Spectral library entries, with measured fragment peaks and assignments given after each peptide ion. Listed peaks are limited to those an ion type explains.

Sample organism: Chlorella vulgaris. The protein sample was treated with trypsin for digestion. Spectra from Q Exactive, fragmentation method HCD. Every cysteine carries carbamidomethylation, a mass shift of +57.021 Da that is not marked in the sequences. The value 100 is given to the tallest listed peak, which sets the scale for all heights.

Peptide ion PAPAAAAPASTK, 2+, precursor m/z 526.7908
129.102 100 y1-H2O
130.086 43 y1-NH3
141.102 56 a2
147.113 53 y1
169.097 47 b2
214.119 9 internal-AAA
240.134 24 internal-APA
266.151 4 b3
311.172 10 internal-APAA
382.209 5 internal-PAAAA
442.747 32 y10²⁺
503.285 24 y5
574.316 5 y6
645.356 17 y7
716.396 26 y8
787.432 19 y9
884.478 13 y10
Chance of being right: 99%